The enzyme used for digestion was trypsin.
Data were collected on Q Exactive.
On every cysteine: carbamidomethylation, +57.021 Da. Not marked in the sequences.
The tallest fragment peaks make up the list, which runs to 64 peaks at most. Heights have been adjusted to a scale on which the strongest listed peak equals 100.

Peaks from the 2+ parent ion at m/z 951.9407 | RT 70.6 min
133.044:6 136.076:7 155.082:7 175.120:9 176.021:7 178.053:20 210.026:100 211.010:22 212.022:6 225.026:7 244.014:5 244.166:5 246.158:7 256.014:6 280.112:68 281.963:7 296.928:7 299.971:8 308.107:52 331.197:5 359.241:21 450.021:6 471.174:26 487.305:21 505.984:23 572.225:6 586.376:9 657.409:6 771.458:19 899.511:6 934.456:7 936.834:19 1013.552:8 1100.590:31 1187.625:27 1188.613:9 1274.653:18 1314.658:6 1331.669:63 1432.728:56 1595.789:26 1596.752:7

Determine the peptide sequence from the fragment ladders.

Precursor record: m/z 951.9407 | charge 2+ | neutral mass 1901.867 Da.

y series (read from the C-terminus; start 19.018, water plus a proton):
y1 175.120: +156.102 = R
y2 246.158: +71.038 = A
y3 359.241: +113.083 = L/I
y4 487.305: +128.064 = Q
y5 586.376: +99.071 = V
y6 657.409: +71.033 = A
y7 771.458: +114.049 = N
y8 899.511: +128.053 = Q
y9 1013.552: +114.041 = N
y10 1100.590: +87.038 = S
y11 1187.625: +87.035 = S
y12 1274.653: +87.028 = S
y13 1331.669: +57.016 = G
y14 1432.728: +101.059 = T
y15 1595.789: +163.061 = Y
Subtracting the last y ion from MH+: 307.09 = maybe C(+57.02) + F, or C(+57.02) + M(+15.99); order not shown

b ions: N-terminus first, starting mass one proton (1.007):
b2 308.107: +307.100 = maybe C(+57.02) + F; order not shown
b3 471.174: +163.067 = Y
b4 572.225: +101.051 = T

Together the steps give <307.100>YTGSSSNQNAVQLAR, with each open stretch written as its mass. Leu and Ile weigh the same, so both are written L.

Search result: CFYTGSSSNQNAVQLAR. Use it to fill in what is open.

C[Carbamidomethyl]F weighs 307.099, for the gap of 307.100.
The peptide's calculated mass is 1901.869 Da.

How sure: almost certain
Annotation: y1 at 175.120; y2 at 246.158; y3 at 359.241; y4 at 487.305; y5 at 586.376; y6 at 657.409; y7 at 771.458; y8 at 899.511; y9 at 1013.552; y10 at 1100.590; y11 at 1187.625; y12 at 1274.653; y13 at 1331.669; y14 at 1432.728; y15 at 1595.789; b2 at 308.107; b3 at 471.174; b4 at 572.225; y13-NH3 at 1314.658; a1 at 133.044; a2 at 280.112; imm(Y) at 136.076